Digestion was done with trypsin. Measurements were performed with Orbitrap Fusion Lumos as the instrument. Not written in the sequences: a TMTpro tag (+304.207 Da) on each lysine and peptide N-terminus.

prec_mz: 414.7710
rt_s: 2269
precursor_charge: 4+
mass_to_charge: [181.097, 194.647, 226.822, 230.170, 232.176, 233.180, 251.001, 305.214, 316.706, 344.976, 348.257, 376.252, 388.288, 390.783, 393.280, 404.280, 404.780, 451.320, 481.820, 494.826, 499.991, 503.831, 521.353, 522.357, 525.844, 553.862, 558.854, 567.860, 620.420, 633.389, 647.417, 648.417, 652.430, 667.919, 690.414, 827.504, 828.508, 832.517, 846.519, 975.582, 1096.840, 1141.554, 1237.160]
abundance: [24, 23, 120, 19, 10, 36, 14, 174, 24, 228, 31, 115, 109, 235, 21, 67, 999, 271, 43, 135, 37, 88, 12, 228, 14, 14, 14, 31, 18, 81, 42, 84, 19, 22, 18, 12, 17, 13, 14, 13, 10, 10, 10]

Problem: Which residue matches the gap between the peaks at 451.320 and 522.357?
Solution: Peak-to-peak difference 71.037; matches alanine (A), residue mass 71.037.

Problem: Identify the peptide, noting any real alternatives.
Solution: AKPTQAK (0.99)

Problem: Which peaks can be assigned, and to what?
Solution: 305.214 -> cleaved tag; 348.257 -> a1; 376.252 -> b1; 404.780 -> b2^2+; 451.320 -> y1; 494.826 -> b4-H2O^2+; 503.831 -> b4^2+; 522.357 -> y2; 558.854 -> b5-H2O^2+; 567.860 -> b5^2+; 633.389 -> y3-NH3

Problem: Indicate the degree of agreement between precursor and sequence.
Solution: A theoretical m/z of 414.7711 puts the error at -0.2 ppm.